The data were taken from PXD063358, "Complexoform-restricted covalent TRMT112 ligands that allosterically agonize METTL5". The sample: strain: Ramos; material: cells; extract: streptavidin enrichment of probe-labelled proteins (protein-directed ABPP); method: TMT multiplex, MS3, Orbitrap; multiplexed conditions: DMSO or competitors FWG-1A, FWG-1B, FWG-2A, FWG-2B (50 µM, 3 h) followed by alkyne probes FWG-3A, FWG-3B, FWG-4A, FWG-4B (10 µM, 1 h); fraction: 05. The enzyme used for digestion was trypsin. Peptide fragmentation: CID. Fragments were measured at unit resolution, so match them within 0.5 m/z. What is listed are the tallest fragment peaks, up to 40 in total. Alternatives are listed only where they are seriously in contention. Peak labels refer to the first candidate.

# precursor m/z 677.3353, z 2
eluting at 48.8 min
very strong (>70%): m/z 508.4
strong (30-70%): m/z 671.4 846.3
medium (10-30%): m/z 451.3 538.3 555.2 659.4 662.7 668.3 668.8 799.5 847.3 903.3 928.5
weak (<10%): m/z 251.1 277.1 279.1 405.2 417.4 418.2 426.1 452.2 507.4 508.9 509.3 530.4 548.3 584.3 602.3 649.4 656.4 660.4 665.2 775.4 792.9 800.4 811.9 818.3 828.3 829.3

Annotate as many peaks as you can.
- 451.3: y1 +K(tmtpro)
- 508.4: y2 +G
- 671.4: y3 +Y
- 799.5: y4 +Q
- 928.5: y5 +E
- 538.3: y6^2 +F
- 279.1: b2 +DY
- 426.1: b3 +F
- 555.2: b4 +E
- 846.3: b6 +QY
- 903.3: b7 +G
- 665.2: b5-H2O
- 828.3: b6-H2O
- 829.3: b6-NH3
- 251.1: a2
- 818.3: a6
- 668.3: prec-H2O^2
- 452.2: y1 iso1
- 800.4: y4 iso1
- 847.3: b6 iso1

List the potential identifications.
DYFEQYGK(tmtpro)
Probability correct: 99%
Could also be: none

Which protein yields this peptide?
Heterogeneous nuclear ribonucleoprotein A1 (HNRNPA1, P09651), residues 123 to 130 (other genes whose proteins hold it: 2).